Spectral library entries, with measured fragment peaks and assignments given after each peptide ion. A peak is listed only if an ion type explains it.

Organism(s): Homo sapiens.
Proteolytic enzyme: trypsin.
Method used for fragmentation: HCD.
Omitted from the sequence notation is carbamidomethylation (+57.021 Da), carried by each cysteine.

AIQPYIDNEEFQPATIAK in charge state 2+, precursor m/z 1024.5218
101.0716; 85 immonium Q
120.0809; 10 immonium F
129.1027; 16 y1-H2O
130.0861; 7 y1-NH3
136.0755; 34 immonium Y
147.1128; 22 y1
157.1340; 63 a2
185.1290; 39 b2
200.1412; 7 y2-H2O
218.1495; 28 y2
252.1343; 23 int PAT-H2O
270.1446; 29 int PAT
313.1858; 22 b3
331.2332; 8 y3
373.1361; 6 int NEE
374.2085; 7 int PYI
383.2306; 7 int PATI
410.2426; 6 b4
432.2815; 26 y4
454.2663; 10 int PATIA
488.1617; 8 int DNEE
489.2344; 18 int PYID
582.3665; 7 y6-H2O
600.3731; 100 y6
711.4059; 9 y7-NH3
875.5002; 19 y8
1004.5467; 8 y9
1362.6525; 25 y12
Confidence: confident, 99%

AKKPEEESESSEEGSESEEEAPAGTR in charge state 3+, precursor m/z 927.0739
199.0716; 6 int ES-H2O
200.1394; 11 b2
217.0820; 8 int ES
227.1019; 3 int PE
251.1423; 6 y5^2+
259.0919; 4 int EE
286.1025; 3 int SES-H2O
304.1138; 3 int SES
328.1134; 3 int EES-H2O
328.2352; 6 b3
333.1877; 9 y3
346.1244; 5 int EES
356.1443; 3 int PEE
404.2257; 8 y4
433.1558; 3 int ESES
485.1860; 4 int PEEE
501.2787; 100 y5
572.3154; 52 y6
601.7772; 3 b11^2+
657.2936; 4 b12-H2O^2+
666.3022; 10 b12^2+
701.3580; 47 y7
721.8166; 4 b13-H2O^2+
722.3191; 5 b13-H2O^2+ 13C
730.8238; 20 b13^2+
750.3276; 3 b14-H2O^2+
759.3344; 14 b14^2+
793.8424; 7 b15-H2O^2+
802.8513; 19 b15^2+
812.4136; 9 b7
830.4016; 62 y8
858.3680; 14 b16-H2O^2+
867.3708; 31 b16^2+
899.4459; 4 b8
901.8821; 7 b17-H2O^2+
910.8877; 16 b17^2+
921.0690; 21 precursor-H2O^3+
941.4338; 5 y9-H2O
959.4446; 36 y9
966.4020; 8 b18-H2O^2+
975.4087; 18 b18^2+
1028.4834; 14 b9
1030.9205; 4 b19-H2O^2+
1039.9308; 15 b19^2+
1046.4761; 79 y10
1095.4440; 7 b20-H2O^2+
1097.5120; 3 b10-H2O
1104.4519; 16 b20^2+
1115.5242; 8 b10
1130.9641; 9 b21-H2O^2+
1139.9716; 18 b21^2+
1157.5083; 6 y11-H2O
1175.5186; 27 y11
1184.5441; 3 b11-H2O
1202.5573; 5 b11
1226.4824; 4 y23^2+
1262.5515; 18 y12
1290.5358; 4 y24^2+
1301.5671; 6 y13-H2O
1319.5725; 34 y13
1331.5931; 14 b12
1430.6025; 4 y14-H2O
1448.6156; 13 y14
1460.6414; 13 b13
1517.6664; 6 b14
1577.6492; 4 y15
1604.7046; 5 b15
1733.7410; 6 b16
Confidence: confident, 99%